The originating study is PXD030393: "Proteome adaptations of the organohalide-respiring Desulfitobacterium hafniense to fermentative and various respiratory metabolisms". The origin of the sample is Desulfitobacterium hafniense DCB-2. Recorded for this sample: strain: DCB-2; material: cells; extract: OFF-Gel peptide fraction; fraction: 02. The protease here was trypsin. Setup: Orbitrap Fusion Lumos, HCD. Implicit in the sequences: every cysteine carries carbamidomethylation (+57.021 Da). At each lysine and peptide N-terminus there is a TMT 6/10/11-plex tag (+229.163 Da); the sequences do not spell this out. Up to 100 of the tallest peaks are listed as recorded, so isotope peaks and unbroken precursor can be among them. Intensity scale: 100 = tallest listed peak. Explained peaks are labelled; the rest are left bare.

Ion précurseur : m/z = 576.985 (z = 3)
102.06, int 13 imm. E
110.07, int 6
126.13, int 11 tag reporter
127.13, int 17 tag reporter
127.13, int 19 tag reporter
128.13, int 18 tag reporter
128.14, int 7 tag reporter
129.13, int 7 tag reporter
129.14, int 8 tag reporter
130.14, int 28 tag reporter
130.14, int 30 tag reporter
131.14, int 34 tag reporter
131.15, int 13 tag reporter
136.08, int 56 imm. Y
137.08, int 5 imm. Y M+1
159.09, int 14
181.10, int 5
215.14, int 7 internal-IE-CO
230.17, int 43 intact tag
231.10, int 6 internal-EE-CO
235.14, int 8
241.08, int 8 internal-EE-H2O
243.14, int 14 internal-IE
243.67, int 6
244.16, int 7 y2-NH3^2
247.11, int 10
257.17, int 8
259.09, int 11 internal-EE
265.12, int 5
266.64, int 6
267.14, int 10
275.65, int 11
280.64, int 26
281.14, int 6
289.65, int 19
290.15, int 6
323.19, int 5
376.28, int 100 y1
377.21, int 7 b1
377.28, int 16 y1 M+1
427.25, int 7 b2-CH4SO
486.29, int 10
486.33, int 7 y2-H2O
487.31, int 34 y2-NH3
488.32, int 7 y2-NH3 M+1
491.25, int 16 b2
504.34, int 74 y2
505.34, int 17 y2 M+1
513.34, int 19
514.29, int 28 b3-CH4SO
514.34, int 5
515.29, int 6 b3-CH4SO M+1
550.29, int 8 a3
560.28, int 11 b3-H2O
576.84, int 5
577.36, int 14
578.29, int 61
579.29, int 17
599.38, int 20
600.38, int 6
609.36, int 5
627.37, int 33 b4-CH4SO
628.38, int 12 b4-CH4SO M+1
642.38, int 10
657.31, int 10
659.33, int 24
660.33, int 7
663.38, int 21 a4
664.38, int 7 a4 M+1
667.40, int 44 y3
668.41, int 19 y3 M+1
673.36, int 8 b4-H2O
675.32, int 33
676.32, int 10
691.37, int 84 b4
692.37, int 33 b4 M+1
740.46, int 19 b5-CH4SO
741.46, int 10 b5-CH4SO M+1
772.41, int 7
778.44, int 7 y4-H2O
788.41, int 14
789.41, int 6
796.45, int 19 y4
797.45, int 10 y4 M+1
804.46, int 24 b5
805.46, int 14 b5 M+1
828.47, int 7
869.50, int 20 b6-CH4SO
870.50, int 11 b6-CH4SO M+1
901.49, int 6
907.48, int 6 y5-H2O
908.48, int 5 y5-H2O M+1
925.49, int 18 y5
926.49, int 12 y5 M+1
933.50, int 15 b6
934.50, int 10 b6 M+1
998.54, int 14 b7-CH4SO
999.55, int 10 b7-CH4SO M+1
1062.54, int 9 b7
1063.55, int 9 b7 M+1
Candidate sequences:
1) M(ox)NSIIEEYQK | secure
Modified residues: oxidation on M1
Formula: C70[13C]8H127N15[15N]2O24S
Explained intensity: 73%
Protein's organism: Desulfitobacterium hafniense
Neutral mass: 1727.933 Da
Residues whose order the peaks leave open: S3-I4